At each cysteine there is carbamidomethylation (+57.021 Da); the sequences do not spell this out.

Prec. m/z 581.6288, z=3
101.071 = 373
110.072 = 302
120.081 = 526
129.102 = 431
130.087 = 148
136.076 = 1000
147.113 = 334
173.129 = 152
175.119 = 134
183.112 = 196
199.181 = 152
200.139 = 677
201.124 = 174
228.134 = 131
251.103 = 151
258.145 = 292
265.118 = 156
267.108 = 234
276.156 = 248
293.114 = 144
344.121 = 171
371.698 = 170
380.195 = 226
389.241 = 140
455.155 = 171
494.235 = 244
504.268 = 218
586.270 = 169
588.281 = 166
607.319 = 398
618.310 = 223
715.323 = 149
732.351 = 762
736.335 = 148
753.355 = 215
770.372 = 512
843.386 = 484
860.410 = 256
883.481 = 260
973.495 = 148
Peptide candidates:
* NLEHLYLQNNDIEK (prob. 0.99)
Mods: none
Matched intensity: 70%
Bond coverage: 11 of 13
Residues the ladder does not order: N1-L2, E3-H4
Peak annotations: imm(Q) 101.07 | imm(H) 110.07 | y1-H2O 129.10 | y1-NH3 130.09 | imm(Y) 136.08 | y1 147.11 | a2 200.14 | b2 228.13 | y2-H2O 258.15 | internal EH 267.11 | y2 276.16 | internal NND 344.12 | internal LEH 380.20 | y3 389.24 | b4 494.24 | y4 504.27 | b5 607.32 | y5 618.31 | y6-NH3 715.32 | y6 732.35 | b6-NH3 753.36 | y7-NH3 843.39 | y7 860.41 | y8 973.50

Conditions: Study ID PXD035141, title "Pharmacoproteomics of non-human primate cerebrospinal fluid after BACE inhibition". This one is from Macaca mulatta. Experimental condition: material: cerebrospinal fluid. Protease used: trypsin. The fragmentation method was HCD, and the measurements were made on Q Exactive.